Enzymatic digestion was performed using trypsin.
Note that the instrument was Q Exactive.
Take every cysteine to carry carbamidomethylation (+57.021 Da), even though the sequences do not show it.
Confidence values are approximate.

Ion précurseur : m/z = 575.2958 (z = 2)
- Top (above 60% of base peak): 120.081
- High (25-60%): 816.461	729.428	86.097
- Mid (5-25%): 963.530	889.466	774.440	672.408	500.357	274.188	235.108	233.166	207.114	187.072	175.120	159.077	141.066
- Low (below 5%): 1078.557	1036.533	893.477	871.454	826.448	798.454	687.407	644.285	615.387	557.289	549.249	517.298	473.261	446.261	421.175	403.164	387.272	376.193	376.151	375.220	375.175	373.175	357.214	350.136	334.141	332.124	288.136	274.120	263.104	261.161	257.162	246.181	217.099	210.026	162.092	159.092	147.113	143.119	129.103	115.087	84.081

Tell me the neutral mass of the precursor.
Result 1148.577 Da; calc: (m/z − 1.00728) × 2.

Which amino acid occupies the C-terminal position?
R = arginine.

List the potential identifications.
1. ADFSGGDLIVR: 90%

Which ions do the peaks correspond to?
y1: 175.120
y2: 274.188
y3: 387.272
y4: 500.357
y5: 615.387
y6: 672.408
y7: 729.428
y8: 816.461
y9: 963.530
y10: 1078.557
b2: 187.072
b3: 334.141
b4: 421.175
y2-17: 257.162
y8-18: 798.454
y9-18^2: 473.261
b4-18: 403.164
a2: 159.077
int FS-28: 207.114
int FS-18: 217.099
int FS: 235.108
int DF: 263.104
int DFS-18: 332.124
int DFS: 350.136
L/I immonium: 86.097
F immonium: 120.081

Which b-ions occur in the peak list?
b2, b3 and b4.

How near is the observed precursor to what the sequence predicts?
Against the calculated m/z of 575.2986, the error is -4.8 ppm.

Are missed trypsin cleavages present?
No site was missed.

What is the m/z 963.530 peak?
m/z: 963.530 | Ion: y9 | Description: the last 9 residues (FSGGDLIVR), charge 1+